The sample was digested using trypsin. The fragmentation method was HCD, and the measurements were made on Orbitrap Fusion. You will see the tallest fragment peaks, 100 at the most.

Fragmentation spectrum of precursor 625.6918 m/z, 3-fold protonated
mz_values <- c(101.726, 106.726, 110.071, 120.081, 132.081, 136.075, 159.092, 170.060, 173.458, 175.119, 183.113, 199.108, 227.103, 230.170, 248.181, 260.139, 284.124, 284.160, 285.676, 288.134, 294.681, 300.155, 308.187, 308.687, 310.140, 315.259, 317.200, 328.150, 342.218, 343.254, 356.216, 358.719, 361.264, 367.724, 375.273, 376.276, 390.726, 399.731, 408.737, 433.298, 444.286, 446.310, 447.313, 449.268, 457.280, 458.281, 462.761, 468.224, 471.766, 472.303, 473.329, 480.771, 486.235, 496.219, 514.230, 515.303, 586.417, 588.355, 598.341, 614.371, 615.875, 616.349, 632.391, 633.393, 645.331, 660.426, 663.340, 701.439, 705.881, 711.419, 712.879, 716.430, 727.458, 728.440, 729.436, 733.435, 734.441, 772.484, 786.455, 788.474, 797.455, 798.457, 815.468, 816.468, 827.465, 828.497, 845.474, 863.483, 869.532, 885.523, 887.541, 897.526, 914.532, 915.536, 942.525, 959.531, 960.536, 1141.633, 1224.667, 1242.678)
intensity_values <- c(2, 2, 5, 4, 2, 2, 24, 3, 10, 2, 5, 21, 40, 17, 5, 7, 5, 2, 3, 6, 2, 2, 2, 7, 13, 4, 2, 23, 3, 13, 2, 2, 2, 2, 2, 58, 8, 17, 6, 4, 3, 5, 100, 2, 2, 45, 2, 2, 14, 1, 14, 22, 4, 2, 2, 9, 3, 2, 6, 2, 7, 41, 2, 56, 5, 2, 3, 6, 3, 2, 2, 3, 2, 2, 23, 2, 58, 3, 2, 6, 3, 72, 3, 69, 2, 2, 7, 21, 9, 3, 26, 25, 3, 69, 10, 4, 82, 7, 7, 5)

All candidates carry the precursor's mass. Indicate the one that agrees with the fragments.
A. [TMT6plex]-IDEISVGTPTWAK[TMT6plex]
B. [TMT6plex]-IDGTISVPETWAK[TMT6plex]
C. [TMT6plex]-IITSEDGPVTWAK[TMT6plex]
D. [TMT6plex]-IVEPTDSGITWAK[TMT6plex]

Answer: B ([TMT6plex]-IDGTISVPETWAK[TMT6plex]). Matched b and y ions: 10 for A, 18 for B, 9 for C and 9 for D.

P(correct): 0.99
Fragment matches: 159.092: immonium W, 199.108: int PE-CO, 227.103: int PE, 230.170: intact tag, 260.139: int TW-CO, 284.160: int SVP, 288.134: int TW, 308.687: y3-NH3++, 310.140: int PET-H2O, 315.259: a1, 317.200: y3++, 328.150: int PET, 343.254: b1, 358.719: y4-H2O++, 367.724: y4++, 376.276: y1, 447.313: y2, 458.281: b2, 471.766: y6-H2O++, 480.771: y6++, 514.230: int PETW, 515.303: b3, 588.355: a4, 598.341: b4-H2O, 616.349: b4, 633.393: y3, 701.439: a5, 711.419: b5-H2O, 716.430: y4-H2O, 729.436: b5, 734.441: y4, 788.474: a6, 798.457: b6-H2O, 816.468: b6, 845.474: y5-H2O, 863.483: y5, 887.541: a7, 897.526: b7-H2O, 915.536: b7, 942.525: y6-H2O, 960.536: y6, 1141.633: b9, 1224.667: b10-H2O, 1242.678: b10